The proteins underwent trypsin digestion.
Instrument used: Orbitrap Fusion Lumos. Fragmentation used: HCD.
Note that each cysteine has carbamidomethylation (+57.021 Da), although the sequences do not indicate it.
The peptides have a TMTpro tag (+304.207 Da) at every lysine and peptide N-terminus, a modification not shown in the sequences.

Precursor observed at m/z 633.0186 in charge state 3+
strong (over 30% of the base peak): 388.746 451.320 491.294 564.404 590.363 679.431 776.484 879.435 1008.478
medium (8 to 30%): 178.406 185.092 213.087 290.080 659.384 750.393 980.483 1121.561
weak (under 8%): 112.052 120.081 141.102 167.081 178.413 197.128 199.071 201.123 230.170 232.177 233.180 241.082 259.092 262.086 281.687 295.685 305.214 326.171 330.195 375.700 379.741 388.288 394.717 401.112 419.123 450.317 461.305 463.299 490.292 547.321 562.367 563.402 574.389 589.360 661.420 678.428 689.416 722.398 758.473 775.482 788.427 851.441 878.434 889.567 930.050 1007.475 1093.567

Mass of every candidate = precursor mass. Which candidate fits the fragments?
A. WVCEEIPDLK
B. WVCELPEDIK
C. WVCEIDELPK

A fits best. Matches (b and y ions) = 12 for A, 7 for B and 5 for C.

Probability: 99%
Peak annotations: b5+ at 1008.478 | y4+ at 776.484 | b2+ at 590.363 | y2+ at 564.404 | y1+ at 451.320 | b1+ at 491.294 | b4+ at 879.435 | y3+ at 679.431 | y4++ at 388.746 | int PD at 213.087 | b3+ at 750.393 | a5+ at 980.483 | b6+ at 1121.561 | int PD-CO at 185.092 | int CE at 290.080 | int EE at 259.092 | int CEE at 419.123 | tag ion at 305.214 | a4+ at 851.441 | a1+ at 463.299 | a6+ at 1093.567 | int EE-H2O at 241.082 | int IPD at 326.171 | a3+ at 722.398 | int CEE-H2O at 401.112 | a2+ at 562.367 | y4-H2O++ at 379.741 | y3-H2O+ at 661.420 | y4-H2O+ at 758.473 | y5+ at 889.567 | int CE-CO at 262.086